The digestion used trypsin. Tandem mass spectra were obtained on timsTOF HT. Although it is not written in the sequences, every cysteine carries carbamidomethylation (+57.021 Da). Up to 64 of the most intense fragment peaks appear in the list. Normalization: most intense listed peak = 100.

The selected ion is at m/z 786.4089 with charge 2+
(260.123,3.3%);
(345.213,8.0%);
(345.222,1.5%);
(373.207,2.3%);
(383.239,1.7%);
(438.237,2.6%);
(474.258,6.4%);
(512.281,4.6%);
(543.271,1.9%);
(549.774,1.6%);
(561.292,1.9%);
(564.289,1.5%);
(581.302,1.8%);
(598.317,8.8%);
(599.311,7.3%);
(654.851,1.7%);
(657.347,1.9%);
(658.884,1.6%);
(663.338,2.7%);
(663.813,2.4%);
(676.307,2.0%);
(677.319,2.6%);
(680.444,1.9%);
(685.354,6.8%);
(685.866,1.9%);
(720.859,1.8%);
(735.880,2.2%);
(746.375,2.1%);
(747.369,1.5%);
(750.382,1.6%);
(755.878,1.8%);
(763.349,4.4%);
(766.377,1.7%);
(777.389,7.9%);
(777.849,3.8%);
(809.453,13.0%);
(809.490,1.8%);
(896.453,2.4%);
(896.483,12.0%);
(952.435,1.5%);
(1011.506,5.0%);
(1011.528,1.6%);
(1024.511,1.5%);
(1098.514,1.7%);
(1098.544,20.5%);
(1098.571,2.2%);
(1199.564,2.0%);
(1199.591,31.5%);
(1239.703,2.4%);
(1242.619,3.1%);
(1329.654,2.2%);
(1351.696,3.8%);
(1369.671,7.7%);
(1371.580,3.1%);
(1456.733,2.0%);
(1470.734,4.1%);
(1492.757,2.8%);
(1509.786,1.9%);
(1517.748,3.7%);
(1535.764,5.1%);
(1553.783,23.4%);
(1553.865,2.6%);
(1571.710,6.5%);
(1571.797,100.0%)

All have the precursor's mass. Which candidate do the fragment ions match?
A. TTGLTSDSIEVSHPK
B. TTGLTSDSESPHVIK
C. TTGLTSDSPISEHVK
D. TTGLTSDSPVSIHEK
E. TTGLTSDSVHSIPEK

Option C. Number of matched b and y ions: 16 for A, 16 for B, 20 for C, 16 for D and 16 for E.

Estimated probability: 99%
Identified fragments: b3 at 260.12, a4 at 345.21, b4 at 373.21, y3 at 383.24, b5 at 474.26, y4 at 512.28, b6-H2O at 543.27, y10++ at 549.77, b6 at 561.29, y5-H2O at 581.30, y5 at 599.31, b13++ at 663.81, b7 at 676.31, y13++ at 685.35, y14++ at 735.88, b8 at 763.35, parent-H2O++ at 777.39, y7 at 809.45, y8 at 896.48, y9 at 1011.51, y10 at 1098.54, y11 at 1199.59, y13-H2O at 1351.70, y13 at 1369.67, y14 at 1470.73, parent at 1571.80